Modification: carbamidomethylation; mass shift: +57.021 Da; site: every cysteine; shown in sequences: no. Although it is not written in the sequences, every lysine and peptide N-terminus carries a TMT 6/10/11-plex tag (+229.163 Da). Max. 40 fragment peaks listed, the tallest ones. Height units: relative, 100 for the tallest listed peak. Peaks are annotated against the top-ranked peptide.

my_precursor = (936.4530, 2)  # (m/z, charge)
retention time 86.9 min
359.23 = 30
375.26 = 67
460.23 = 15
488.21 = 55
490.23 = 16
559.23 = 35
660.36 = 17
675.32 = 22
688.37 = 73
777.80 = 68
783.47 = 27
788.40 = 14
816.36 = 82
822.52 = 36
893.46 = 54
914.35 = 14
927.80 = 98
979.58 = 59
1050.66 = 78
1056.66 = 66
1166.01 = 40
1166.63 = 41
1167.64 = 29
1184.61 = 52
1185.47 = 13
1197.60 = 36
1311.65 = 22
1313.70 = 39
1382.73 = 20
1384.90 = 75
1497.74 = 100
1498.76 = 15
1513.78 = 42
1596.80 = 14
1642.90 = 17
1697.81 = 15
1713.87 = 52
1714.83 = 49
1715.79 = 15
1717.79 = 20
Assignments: 359.23 [b1] | 375.26 [y3] | 460.23 [a2] | 488.21 [b2] | 490.23 [y4] | 559.23 [b3] | 660.36 [a4] | 675.32 [y6] | 688.37 [b4] | 788.40 [a5] | 816.36 [b5] | 822.52 [y7] | 893.46 [y8] | 927.80 [prec-H2O++] | 979.58 [b6] | 1050.66 [b7] | 1056.66 [y9] | 1184.61 [y10] | 1185.47 [y10 M+1] | 1197.60 [b8] | 1311.65 [b9] | 1313.70 [y11] | 1382.73 [b10] | 1497.74 [b11] | 1498.76 [b11 M+1] | 1513.78 [y13] | 1596.80 [b12] | 1697.81 [b13]
Likeliest peptide: EEAEQYAFNADVTR 0.99
PTMs: only the fixed ones | Elemental formula: C78[13C]4H123N20[15N]O29 | Intensity explained: 73% | Order not fixed by the main ion series: none

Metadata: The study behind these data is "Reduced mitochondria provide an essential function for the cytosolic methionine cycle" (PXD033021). The sample originates from Paratrimastix pyriformis. Sample details: material: cells; tmt channels: differential centrifugation subcellular fractions (LOPIT). For digestion, trypsin was used. Acquisition details: instrument Orbitrap Fusion, fragmentation CID. MS2 resolution: low (0.5 m/z tolerance).